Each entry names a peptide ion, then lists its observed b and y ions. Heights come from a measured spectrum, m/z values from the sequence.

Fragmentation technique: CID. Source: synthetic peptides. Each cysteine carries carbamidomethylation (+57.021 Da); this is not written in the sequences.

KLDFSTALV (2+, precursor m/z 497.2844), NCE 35
231.170	113	y2
242.186	16	b2
252.644	1	b4^2+
296.160	1	b5^2+
302.207	16	y3
346.684	1	b6^2+
357.213	28	b3
382.203	106	b7^2+
403.255	28	y4
438.745	852	b8^2+
490.287	22	y5
504.282	40	b4
591.314	38	b5
637.356	23	y6
692.361	46	b6
752.383	20	y7
763.398	554	b7
876.483	999	b8

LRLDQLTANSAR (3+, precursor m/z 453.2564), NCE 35
135.600	1	b2^2+
167.098	2	y3^2+
175.119	49	y1
224.119	25	y4^2+
246.156	84	y2
259.638	117	y5^2+
270.192	30	b2
310.162	594	y6^2+
313.685	111	b5^2+
333.188	255	y3
366.704	129	y7^2+
370.227	674	b6^2+
383.277	15	b3
430.733	192	y8^2+
456.269	13	b8^2+
488.246	11	y9^2+
498.303	215	b4
513.291	182	b9^2+
518.268	999	y5
544.788	35	y10^2+
556.807	148	b10^2+
592.325	48	b11^2+
619.316	837	y6
622.839	36	y11^2+
626.362	350	b5
732.400	44	y7
739.446	370	b6
840.494	81	b7
860.458	1	y8
911.531	19	b8
1025.574	1	b9

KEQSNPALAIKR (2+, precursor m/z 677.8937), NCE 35
258.145	34	b2
303.214	51	y2
336.232	3	y6^2+
378.188	8	b7^2+
384.758	16	y7^2+
386.203	17	b3
416.298	101	y3
470.248	10	b9^2+
473.235	32	b4
485.296	20	y9^2+
487.335	175	y4
549.325	103	y10^2+
587.278	107	b5
600.419	96	y5
613.846	414	y11^2+
671.456	49	y6
684.331	2	b6
755.368	32	b7
768.509	999	y7
868.452	72	b8
882.552	201	y8
939.489	72	b9
969.584	340	y9
1052.573	110	b10
1097.643	259	y10
1180.668	183	b11
1226.685	135	y11

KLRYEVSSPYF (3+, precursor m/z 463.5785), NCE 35
166.086	88	y1
242.186	1	b2
281.179	1	b4^2+
329.150	5	y2
395.235	1	b6^2+
398.287	1	b3
426.202	4	y3
482.267	13	b8^2+
513.234	1	y4
530.793	54	b9^2+
574.275	1	y9^2+
600.266	1	y5
612.325	999	b10^2+
630.817	1	y10^2+
690.393	1	b5
699.335	1	y6
789.462	1	b6
828.377	1	y7
876.494	1	b7
963.526	1	b8
1060.579	1	b9

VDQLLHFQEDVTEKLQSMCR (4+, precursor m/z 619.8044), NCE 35
175.119	4	y1
215.103	114	b2
277.115	14	y4^2+
308.158	17	y7^3+
335.150	19	y2
341.144	25	y5^2+
343.161	102	b3
351.172	8	y8^3+
417.878	65	y10^3+
427.232	51	b7^2+
456.220	103	y11^3+
456.245	103	b4
466.190	83	y3
491.261	167	b8^2+
499.234	45	y12^3+
526.255	280	y8^2+
541.920	188	y13^3+
553.222	216	y4
555.783	250	b9^2+
561.618	248	b14^3+
569.329	121	b5
576.779	639	y9^2+
590.943	186	y14^3+
599.312	187	b15^3+
626.313	69	y10^2+
641.999	32	b16^3+
662.830	184	b11^2+
681.281	98	y5
683.826	365	y11^2+
706.388	161	b6
712.019	606	y17^3+
713.354	135	b12^2+
714.689	108	b18^3+
754.705	999	y18^3+
777.875	75	b13^2+
794.365	299	y6
812.377	72	y13^2+
841.923	34	b14^2+
853.457	51	b7
885.911	43	y14^2+
898.465	63	b15^2+
922.460	9	y7
954.441	46	y15^2+
962.494	28	b16^2+
981.515	158	b8
1006.010	10	b17^2+
1051.502	12	y8
1067.525	9	y17^2+
1071.530	54	b18^2+
1110.558	42	b9
1131.554	9	y18^2+
1152.550	6	y9
1225.585	23	b10
1324.653	2	b11
1554.743	3	b13

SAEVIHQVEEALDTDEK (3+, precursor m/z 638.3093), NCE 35
196.095	1	y3^2+
276.155	48	y2
288.119	52	b3
319.169	2	b6^2+
360.674	31	y6^2+
383.198	13	b7^2+
387.187	59	b4
391.182	80	y3
396.193	28	y7^2+
432.732	95	b8^2+
460.714	54	y8^2+
492.230	206	y4
497.254	180	b9^2+
500.271	36	b5
525.235	56	y9^2+
561.775	518	b10^2+
574.770	68	y10^2+
597.293	834	b11^2+
607.257	999	y5
638.799	2	y11^2+
653.836	419	b12^2+
707.328	86	y12^2+
711.349	161	b13^2+
720.341	627	y6
761.873	202	b14^2+
763.870	248	y13^2+
765.389	102	b7
791.378	214	y7
813.404	181	y14^2+
819.386	89	b15^2+
864.457	166	b8
877.926	438	y15^2+
883.908	121	b16^2+
913.444	13	y16^2+
920.421	225	y8
993.500	90	b9
1049.463	87	y9
1122.543	39	b10
1148.532	6	y10
1193.580	85	b11
1276.590	2	y11
1306.664	6	b12
1413.649	1	y12
1421.691	1	b13

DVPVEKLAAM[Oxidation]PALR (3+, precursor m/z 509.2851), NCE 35
175.119	7	y1
180.124	1	y3^2+
215.103	81	b2
228.650	9	y4^2+
288.203	7	y2
302.168	5	y5^2+
312.155	14	b3
337.686	16	y6^2+
359.240	5	y3
373.205	12	y7^2+
391.226	5	b7^2+
411.224	8	b4
426.745	14	b8^2+
429.747	13	y8^2+
456.293	72	y4
493.794	51	y9^2+
535.781	60	b10^2+
540.266	8	b5
558.316	24	y10^2+
584.308	8	b11^2+
603.328	13	y5
607.850	56	y11^2+
619.826	8	b12^2+
656.376	999	y12^2+
668.361	4	b6
674.365	15	y6
676.368	12	b13^2+
745.403	6	y7
781.445	3	b7
852.483	13	b8
858.487	3	y8
923.520	5	b9
1070.555	3	b10

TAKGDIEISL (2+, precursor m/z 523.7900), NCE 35
173.092	85	b2
219.134	505	y2
237.121	1	b5^2+
301.187	23	b3
332.218	96	y3
358.185	27	b7^2+
358.208	27	b4
414.727	255	b8^2+
458.243	660	b9^2+
461.261	98	y4
473.235	35	b5
473.266	35	y9^2+
574.345	17	y5
586.320	158	b6
689.372	4	y6
715.362	307	b7
746.393	19	y7
828.446	999	b8
874.488	33	y8
915.478	197	b9
945.525	2	y9

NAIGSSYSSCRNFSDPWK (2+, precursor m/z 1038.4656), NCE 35
299.171	3	b3
333.192	28	y2
430.245	400	y3
443.225	4	b5
530.257	4	b6
545.272	28	y4
592.262	6	b11^2+
605.277	12	y9^2+
632.304	20	y5
649.283	9	b12^2+
692.309	9	y11^2+
693.320	15	b7
722.817	11	b13^2+
773.841	14	y12^2+
779.372	22	y6
780.352	30	b8
817.357	39	y13^2+
823.847	15	b15^2+
860.873	43	y14^2+
867.384	23	b9
872.373	11	b16^2+
889.384	110	y15^2+
893.415	24	y7
945.926	62	y16^2+
981.444	81	y17^2+
1027.415	11	b10
1049.516	16	y8
1183.516	27	b11
1209.547	19	y9
1296.579	20	y10
1297.559	31	b12
1383.611	64	y11
1444.627	58	b13
1531.659	73	b14
1546.674	31	y12
1633.706	22	y13
1646.686	999	b15
1720.738	10	y14
1743.739	19	b16
1777.760	49	y15
1890.844	6	y16
1929.818	9	b17

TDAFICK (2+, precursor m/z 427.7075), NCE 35
147.113	32	y1
217.082	466	b2
284.152	2	y4^2+
288.119	175	b3
307.143	83	y2
319.670	9	y5^2+
377.184	7	y6^2+
420.228	283	y3
435.187	44	b4
548.271	34	b5
567.296	325	y4
638.333	999	y5
708.302	37	b6
753.360	55	y6

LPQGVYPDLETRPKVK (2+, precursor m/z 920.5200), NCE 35
339.203	7	b3
374.276	8	y3
396.224	34	b4
471.329	47	y4
485.806	13	y8^2+
495.293	112	b5
543.319	18	y9^2+
591.846	32	y10^2+
627.430	28	y5
658.356	219	b6
673.377	35	y11^2+
685.359	18	b12^2+
722.912	26	y12^2+
728.478	238	y6
733.886	25	b13^2+
751.422	144	y13^2+
755.409	19	b7
797.933	124	b14^2+
815.452	115	y14^2+
847.467	217	b15^2+
857.520	131	y7
863.978	460	y15^2+
870.436	236	b8
970.604	394	y8
983.520	7	b9
1085.631	37	y9
1112.562	108	b10
1182.684	999	y10
1213.610	2	b11
1345.747	682	y11
1369.711	136	b12
1444.816	63	y12
1466.764	4	b13
1501.837	193	y13
1594.859	17	b14
1629.896	50	y14
1693.927	3	b15

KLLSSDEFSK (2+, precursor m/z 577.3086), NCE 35
234.145	48	y2
242.186	65	b2
265.171	1	b5^2+
313.145	2	y5^2+
355.270	78	b3
381.213	108	y3
387.206	3	b7^2+
400.177	11	y7^2+
442.302	32	b4
456.719	7	y8^2+
504.256	24	b9^2+
510.256	259	y4
513.261	31	y9^2+
529.334	20	b5
625.283	45	y5
644.361	230	b6
712.315	150	y6
773.404	103	b7
799.347	566	y7
912.431	999	y8
920.472	87	b8
1007.504	132	b9
1025.515	737	y9

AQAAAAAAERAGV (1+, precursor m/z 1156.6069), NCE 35
342.177	5	b4
402.246	297	y4
413.214	40	b5
484.251	89	b6
531.289	27	y5
555.289	130	b7
602.326	70	y6
626.326	106	b8
673.363	142	y7
744.400	163	y8
755.368	128	b9
815.437	220	y9
886.474	147	y10
911.469	999	b10
957.511	222	y11
982.506	190	b11
1039.528	188	b12
1085.570	26	y12

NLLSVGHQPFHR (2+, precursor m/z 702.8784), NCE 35
228.134	55	b2
312.178	49	y2
341.218	146	b3
361.203	1	b7^2+
411.212	48	y6^2+
425.233	9	b8^2+
428.250	44	b4
439.723	64	y7^2+
459.246	33	y3
489.257	57	y8^2+
527.319	13	b5
532.773	222	y9^2+
547.293	4	b10^2+
556.299	999	y4
584.340	29	b6
589.315	399	y10^2+
645.857	88	y11^2+
684.358	513	y5
721.399	127	b7
821.417	361	y6
849.458	561	b8
878.438	849	y7
946.510	25	b9
977.506	289	y8
1064.538	537	y9
1093.579	63	b10
1177.623	121	y10
1230.638	181	b11
1290.707	1	y11